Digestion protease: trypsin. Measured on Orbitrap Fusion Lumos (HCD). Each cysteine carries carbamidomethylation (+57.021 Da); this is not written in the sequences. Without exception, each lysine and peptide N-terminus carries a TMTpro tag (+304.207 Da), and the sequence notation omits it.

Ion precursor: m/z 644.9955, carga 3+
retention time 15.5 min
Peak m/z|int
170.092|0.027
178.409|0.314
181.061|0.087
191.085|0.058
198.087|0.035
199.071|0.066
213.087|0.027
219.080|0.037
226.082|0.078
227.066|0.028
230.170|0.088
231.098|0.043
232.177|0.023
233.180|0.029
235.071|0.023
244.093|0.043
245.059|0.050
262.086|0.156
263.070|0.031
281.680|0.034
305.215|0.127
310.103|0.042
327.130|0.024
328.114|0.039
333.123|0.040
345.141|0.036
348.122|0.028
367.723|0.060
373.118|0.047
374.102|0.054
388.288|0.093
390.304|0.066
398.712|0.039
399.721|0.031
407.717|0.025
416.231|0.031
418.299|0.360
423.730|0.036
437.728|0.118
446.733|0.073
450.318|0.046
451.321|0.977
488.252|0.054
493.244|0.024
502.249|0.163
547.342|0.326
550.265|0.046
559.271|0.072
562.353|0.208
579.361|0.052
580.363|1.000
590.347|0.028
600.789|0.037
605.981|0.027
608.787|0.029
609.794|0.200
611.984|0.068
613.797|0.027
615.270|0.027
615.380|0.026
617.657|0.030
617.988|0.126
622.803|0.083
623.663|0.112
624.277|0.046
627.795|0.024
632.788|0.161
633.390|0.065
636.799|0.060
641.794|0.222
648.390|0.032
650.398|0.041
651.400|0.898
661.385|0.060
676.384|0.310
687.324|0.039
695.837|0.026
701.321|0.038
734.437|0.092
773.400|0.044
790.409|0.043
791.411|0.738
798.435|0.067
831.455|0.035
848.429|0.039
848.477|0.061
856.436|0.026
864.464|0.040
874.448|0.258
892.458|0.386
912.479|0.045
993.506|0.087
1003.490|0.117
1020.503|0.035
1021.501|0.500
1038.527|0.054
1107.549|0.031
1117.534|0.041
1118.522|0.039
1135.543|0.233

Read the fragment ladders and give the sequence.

Given a precursor m/z of 644.9955 and a charge of 3+, the neutral mass equals 1931.965 Da.

y ladder, read from the C-terminal end, beginning with water plus a proton (19.018):
y1 451.321: +432.303 = K(+304.21)
y2 580.363: +129.042 = E
y3 651.400: +71.037 = A
y4 798.435: +147.035 = M(+15.99)
y5 912.479: +114.044 = N
Difference between MH+ and the last y ion: 1020.49 = an unresolved gap

b ions, from the N-terminus, starting at a proton (1.007):
b1 418.299: +417.292 = L/I with the terminal +304.21
b2 547.342: +129.043 = E
b3 676.384: +129.042 = E
b4 791.411: +115.027 = D
b5 892.458: +101.047 = T
b6 1021.501: +129.043 = E
b7 1135.543: +114.042 = N

We match the spectrum to IEEDTENM[Oxidation]AEK, calculated mass 1931.964 Da. The mass differences alone cannot distinguish L from I.

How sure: 99%
What each peak is:
- y1, 451.321
- y2, 580.363
- y3, 651.400
- y4, 798.435
- y4(2+), 399.721
- y5, 912.479
- b1, 418.299
- b2, 547.342
- b3, 676.384
- b4, 791.411
- b5, 892.458
- b6, 1021.501
- b7, 1135.543
- y2-H2O, 562.353
- y2-H2O(2+), 281.680
- y3-H2O, 633.390
- y4-CH4SO, 734.437
- y4-CH4SO(2+), 367.723
- y5-CH4SO, 848.477
- b4-H2O, 773.400
- b5-H2O, 874.448
- b6-H2O, 1003.490
- b7-H2O, 1117.534
- b7-NH3, 1118.522
- a1, 390.304
- a3, 648.390
- a5, 864.464
- a6, 993.506
- a7, 1107.549
- precursor-CH4SO(3+), 623.663
- internal-M[Oxidation]A-CO, 191.085
- internal-TE-H2O, 213.087
- internal-M[Oxidation]A, 219.080
- internal-EN-H2O, 226.082
- internal-TE, 231.098
- internal-EN, 244.093
- internal-NM[Oxidation], 262.086
- internal-TEN-H2O, 327.130
- internal-NM[Oxidation]A, 333.123
- internal-TEN, 345.141
- internal-M[Oxidation]AE, 348.122
- tag ion, 305.215